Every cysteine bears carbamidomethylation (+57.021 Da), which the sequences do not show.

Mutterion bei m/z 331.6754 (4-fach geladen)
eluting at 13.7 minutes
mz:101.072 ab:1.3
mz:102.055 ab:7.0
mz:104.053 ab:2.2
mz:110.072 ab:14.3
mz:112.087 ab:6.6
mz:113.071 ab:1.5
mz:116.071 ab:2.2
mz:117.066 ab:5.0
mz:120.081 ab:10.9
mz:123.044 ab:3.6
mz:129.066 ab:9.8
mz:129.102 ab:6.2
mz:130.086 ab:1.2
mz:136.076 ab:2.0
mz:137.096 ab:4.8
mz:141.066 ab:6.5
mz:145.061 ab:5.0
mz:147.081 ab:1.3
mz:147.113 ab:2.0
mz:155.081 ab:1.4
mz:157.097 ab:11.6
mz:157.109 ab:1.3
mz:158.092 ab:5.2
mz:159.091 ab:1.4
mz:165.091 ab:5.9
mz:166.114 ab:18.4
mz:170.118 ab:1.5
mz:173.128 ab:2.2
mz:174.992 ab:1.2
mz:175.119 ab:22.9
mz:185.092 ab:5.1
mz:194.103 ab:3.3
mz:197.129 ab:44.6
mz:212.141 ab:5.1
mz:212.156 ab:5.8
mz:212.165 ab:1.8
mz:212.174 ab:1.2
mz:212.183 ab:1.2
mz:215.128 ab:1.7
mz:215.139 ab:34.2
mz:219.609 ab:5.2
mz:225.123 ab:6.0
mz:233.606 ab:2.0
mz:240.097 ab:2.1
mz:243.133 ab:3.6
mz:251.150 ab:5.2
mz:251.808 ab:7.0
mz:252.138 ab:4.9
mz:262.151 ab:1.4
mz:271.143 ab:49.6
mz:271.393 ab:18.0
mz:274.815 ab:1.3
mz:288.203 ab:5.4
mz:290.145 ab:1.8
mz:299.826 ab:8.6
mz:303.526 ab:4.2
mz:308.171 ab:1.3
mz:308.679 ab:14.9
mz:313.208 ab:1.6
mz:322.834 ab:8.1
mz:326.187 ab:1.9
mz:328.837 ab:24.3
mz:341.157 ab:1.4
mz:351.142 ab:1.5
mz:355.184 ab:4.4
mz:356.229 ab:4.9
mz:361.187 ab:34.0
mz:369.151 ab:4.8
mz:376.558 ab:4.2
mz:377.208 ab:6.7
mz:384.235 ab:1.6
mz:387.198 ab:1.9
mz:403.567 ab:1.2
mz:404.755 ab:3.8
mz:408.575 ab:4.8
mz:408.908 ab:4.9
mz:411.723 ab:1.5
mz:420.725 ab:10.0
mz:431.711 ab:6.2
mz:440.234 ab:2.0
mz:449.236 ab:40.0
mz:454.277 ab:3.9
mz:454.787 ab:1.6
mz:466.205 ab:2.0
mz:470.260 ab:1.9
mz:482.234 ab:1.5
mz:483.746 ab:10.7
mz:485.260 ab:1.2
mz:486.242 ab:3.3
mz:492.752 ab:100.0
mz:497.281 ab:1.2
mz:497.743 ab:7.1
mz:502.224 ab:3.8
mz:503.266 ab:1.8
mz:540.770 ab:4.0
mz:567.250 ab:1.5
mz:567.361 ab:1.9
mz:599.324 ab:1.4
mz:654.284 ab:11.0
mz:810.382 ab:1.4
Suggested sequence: ELPSGSHIGDRR (99%)
PTMs: none | Formula: C54H90N20O19 | Precursor error: +2.6 ppm | From protein: Zinc finger and SCAN domain-containing protein 29 (ZSCAN29, Q8IWY8) | Organism: Homo sapiens | Precursor neutral mass: 1322.672 Da | Residues whose order the peaks leave open: E1-L2, G9-D10
Explained peaks: 175.119 (y1); 166.114 (y2++); 503.266 (y4); 252.138 (y4++); 308.679 (y5++); 377.208 (y6++); 251.808 (y6+++); 420.725 (y7++); 449.236 (y8++); 299.826 (y8+++); 492.752 (y9++); 328.837 (y9+++); 361.187 (y10+++); 271.143 (y10++++); 243.133 (b2); 157.109 (y1-H2O); 158.092 (y1-NH3); 313.208 (y2-H2O); 485.260 (y4-H2O); 486.242 (y4-NH3); 599.324 (y5-NH3); 411.723 (y7-H2O++); 440.234 (y8-H2O++); 483.746 (y9-H2O++); 225.123 (b2-H2O); 102.055 (a1); 215.139 (a2); 117.066 (int SG-CO); 145.061 (int SG); 157.097 (int PS-CO); 185.092 (int PS); 251.150 (int HI); 308.171 (int HIG); 369.151 (int SGSH); 466.205 (int PSGSH); 110.072 (immonium H); 112.087 (immonium R-NH3); 271.393 (y10++++ isotope)

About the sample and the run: Species sampled: Homo sapiens. The sample: strain: U2OS; material: cells; method: Q Exactive HF. The protease here was trypsin. The peptide ions were fragmented by HCD.